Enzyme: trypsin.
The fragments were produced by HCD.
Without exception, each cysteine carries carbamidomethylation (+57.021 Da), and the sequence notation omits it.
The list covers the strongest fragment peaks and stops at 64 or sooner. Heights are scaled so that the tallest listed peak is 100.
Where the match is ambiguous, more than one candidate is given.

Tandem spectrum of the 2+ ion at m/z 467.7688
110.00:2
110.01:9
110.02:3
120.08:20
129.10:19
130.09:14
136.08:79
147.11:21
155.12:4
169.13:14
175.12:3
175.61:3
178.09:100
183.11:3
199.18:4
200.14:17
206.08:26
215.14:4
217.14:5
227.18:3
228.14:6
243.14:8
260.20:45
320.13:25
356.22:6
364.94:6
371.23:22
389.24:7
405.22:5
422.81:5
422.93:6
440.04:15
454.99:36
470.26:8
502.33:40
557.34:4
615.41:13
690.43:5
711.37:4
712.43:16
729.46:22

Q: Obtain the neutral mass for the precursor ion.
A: With 1.00728 as the proton mass, (m/z − 1.00728) × 2 = 933.523 Da.

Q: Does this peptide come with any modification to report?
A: Yes; acetylation on the N-terminus.

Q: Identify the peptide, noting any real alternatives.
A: {"[Acetyl]-YNLLELK": "very strong, 99%"}

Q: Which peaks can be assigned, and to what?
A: y1 (147.11), y2 (260.20), y3 (389.24), y4 (502.33), y5 (615.41), y6 (729.46), b1 (206.08), b2 (320.13), y1-H2O (129.10), y1-NH3 (130.09), y3-H2O (371.23), y6-NH3 (712.43), a1 (178.09), a3 (405.22), internal-LL-CO (199.18), internal-NL-CO (200.14), internal-LE-CO (215.14), internal-LL (227.18), internal-NL (228.14), internal-LE (243.14), internal-LLE (356.22), internal-NLLE (470.26), imm(Y) (136.08)

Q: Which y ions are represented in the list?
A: y1, y2, y3, y4, y5 and y6.

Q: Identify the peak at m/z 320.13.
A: At m/z 320.13 the ion is b2, which denotes the first 2 residues (YN), charge 1+.